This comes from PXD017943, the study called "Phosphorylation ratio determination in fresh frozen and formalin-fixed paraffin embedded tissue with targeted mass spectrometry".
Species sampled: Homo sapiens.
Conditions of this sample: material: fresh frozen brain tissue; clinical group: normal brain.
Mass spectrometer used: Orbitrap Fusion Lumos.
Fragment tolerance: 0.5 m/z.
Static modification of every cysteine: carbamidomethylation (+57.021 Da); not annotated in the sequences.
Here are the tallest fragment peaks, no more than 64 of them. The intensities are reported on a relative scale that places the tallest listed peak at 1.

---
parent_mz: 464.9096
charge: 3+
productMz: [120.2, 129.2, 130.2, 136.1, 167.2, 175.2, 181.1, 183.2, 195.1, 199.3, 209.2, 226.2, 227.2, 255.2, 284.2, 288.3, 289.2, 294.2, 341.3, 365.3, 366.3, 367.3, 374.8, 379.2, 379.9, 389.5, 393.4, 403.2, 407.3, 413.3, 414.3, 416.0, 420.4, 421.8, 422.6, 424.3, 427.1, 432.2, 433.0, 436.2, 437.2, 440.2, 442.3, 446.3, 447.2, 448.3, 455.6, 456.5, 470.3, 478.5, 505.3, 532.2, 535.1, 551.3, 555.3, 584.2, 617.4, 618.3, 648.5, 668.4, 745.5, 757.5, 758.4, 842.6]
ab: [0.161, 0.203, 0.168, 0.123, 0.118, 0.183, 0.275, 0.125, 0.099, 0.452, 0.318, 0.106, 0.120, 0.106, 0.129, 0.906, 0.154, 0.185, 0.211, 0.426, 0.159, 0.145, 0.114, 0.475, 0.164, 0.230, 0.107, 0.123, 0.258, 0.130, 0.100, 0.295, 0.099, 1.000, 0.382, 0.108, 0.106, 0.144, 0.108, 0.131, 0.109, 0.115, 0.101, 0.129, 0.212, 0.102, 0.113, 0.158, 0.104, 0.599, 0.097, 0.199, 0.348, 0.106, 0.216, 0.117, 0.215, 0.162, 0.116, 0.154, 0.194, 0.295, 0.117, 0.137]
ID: EPLILS[Phospho]KEDIR [50%]; or EPLIIS[Phospho]KEDIR [50%]
These differ only by I and L, which have the same mass.
Measured neutral mass: 1391.707 Da
Identified fragments under the best match: 175.2: y_1+, 288.3: y_2+, 403.2: y_3+, 532.2: y_4+, 584.2: y_9++, 227.2: b_2+, 365.3: y_6-H3PO4++, 478.5: y_8-H3PO4++, 535.1: y_9-H3PO4++, 209.2: b_2-H2O+, 199.3: a_2+